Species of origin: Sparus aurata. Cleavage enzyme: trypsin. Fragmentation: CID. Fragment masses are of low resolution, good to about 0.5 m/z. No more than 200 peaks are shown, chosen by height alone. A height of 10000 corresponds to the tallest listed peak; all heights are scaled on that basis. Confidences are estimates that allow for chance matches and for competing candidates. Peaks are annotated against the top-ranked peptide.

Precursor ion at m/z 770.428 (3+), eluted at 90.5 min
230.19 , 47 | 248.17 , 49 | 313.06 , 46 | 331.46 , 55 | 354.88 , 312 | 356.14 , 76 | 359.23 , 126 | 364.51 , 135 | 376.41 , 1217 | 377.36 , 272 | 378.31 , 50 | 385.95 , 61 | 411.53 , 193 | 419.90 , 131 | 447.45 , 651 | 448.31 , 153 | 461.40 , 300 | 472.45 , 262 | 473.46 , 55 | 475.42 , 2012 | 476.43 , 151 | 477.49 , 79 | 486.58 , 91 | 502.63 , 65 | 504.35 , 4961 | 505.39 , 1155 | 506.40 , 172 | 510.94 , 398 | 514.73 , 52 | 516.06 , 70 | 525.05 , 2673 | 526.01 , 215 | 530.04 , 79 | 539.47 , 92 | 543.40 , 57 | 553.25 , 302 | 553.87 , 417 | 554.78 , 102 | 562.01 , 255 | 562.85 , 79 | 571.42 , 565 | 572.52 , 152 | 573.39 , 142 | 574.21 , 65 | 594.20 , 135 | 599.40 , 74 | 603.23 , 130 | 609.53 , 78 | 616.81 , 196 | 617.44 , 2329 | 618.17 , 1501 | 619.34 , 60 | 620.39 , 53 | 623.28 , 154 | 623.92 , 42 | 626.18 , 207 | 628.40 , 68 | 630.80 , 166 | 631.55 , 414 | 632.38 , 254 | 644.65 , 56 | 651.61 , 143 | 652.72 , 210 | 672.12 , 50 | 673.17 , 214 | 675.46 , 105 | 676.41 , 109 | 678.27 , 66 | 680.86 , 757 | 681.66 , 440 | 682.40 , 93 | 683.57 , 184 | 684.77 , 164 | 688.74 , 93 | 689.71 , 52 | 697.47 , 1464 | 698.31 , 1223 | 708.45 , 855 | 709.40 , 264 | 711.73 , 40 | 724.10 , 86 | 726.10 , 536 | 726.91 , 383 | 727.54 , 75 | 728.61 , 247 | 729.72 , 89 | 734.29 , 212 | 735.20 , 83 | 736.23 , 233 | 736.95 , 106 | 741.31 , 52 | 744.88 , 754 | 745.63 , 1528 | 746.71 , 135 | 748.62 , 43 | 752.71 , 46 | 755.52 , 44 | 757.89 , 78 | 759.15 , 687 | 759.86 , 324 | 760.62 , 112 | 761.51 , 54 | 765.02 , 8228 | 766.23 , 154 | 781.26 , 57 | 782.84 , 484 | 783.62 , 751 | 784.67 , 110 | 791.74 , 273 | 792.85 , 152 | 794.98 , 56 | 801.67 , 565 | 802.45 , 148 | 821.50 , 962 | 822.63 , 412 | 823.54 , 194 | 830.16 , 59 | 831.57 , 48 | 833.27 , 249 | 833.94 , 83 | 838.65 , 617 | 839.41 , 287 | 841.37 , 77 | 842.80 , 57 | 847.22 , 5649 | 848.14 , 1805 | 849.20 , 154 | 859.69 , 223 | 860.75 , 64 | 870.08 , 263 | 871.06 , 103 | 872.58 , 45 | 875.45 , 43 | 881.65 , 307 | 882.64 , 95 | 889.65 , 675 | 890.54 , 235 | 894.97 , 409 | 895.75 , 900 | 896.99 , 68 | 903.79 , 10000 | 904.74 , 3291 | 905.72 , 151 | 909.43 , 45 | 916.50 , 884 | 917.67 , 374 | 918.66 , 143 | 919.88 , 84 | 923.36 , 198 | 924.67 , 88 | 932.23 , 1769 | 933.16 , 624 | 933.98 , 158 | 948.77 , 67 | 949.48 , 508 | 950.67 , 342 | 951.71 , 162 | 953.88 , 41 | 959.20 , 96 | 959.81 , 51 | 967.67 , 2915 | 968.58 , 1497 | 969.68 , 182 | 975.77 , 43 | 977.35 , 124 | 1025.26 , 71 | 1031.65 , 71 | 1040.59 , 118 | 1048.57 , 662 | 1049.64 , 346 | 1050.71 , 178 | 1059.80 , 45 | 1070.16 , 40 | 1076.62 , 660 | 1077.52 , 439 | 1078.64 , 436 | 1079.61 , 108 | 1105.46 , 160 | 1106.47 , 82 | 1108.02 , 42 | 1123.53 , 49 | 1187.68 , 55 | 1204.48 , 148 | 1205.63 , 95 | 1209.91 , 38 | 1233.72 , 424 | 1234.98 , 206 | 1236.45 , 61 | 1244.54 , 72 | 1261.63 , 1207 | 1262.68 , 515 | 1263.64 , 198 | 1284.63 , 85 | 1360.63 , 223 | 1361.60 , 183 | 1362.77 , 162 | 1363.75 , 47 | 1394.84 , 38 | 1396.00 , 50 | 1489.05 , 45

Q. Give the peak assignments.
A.
354.88: b4++
376.41: y1+
377.36: y1+ isotope
447.45: y2+
448.31: y2+ isotope
472.45: b2+
473.46: b2+ isotope
475.42: b6++
504.35: y3+
505.39: y3+ isotope
525.05: b7++
571.42: b3+
572.52: b3+ isotope
617.44: y4+
631.55: y10++
680.86: y11++
697.47: b10++
708.45: b4+
709.40: b4+ isotope
726.10: b11++
744.88: y12++
745.63: y5+
746.71: y5+ isotope
782.84: b12++
801.67: y13++
821.50: b5+
822.63: b5+ isotope
847.22: b13++
870.08: y14++
903.79: b14++
916.50: y7+
917.67: y7+ isotope
932.23: b15++
967.67: b16++
1048.57: b7+
1049.64: b7+ isotope
1076.62: y8+
1077.52: y8+ isotope
1233.72: b9+
1261.63: y10+
1262.68: y10+ isotope

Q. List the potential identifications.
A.
1. [TMT6plex]-EIVHIQVGQC[Carbamidomethyl]GNQIGAK[TMT6plex] (prob. 0.99)

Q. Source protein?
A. Tubulin/FtsZ GTPase domain-containing protein (A0A671WDI2), residues 3 to 19.

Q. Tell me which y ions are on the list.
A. y1, y2, y3, y4, y5, y7, y8, y10, y11, y12, y13 and y14.

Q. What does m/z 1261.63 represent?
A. The annotation at m/z 1261.63 is y10+, which stands for the last 10 residues (GQCGNQIGAK), charge 1+.

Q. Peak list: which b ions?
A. b2, b3, b4, b5, b6, b7, b9, b10, b11, b12, b13, b14, b15 and b16.